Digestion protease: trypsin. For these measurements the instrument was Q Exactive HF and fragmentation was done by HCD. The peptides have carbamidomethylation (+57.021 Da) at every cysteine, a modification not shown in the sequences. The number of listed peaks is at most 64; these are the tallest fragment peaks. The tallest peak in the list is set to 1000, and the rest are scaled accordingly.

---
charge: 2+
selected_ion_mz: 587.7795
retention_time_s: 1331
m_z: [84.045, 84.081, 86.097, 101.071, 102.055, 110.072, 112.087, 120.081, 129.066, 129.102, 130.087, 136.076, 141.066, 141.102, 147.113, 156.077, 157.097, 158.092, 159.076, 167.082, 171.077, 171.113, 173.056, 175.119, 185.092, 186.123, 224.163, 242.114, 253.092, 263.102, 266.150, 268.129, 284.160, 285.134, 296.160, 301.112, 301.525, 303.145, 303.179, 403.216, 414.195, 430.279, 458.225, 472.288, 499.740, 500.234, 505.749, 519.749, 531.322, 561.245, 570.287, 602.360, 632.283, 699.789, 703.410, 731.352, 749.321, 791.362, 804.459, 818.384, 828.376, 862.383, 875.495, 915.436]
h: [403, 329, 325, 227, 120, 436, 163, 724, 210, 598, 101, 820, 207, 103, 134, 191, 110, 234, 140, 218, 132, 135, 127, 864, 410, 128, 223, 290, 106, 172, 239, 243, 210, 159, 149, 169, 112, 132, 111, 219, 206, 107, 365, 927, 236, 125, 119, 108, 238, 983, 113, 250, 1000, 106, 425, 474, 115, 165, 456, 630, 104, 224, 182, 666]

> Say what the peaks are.
175.119 y1, 561.245 y4, 632.283 y5, 731.352 y6, 818.384 y7, 915.436 y8, 458.225 y8^2, 159.076 b2, 158.092 y1-NH3, 499.740 y9-H2O^2, 500.234 y9-NH3^2, 141.066 b2-H2O, 242.114 b3-H2O, 266.150 internal PSV-H2O, 284.160 internal PSV, 84.045 immonium E-H2O, 102.055 immonium E, 112.087 immonium R-NH3

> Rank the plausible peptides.
ASTPSVAPCER (secure)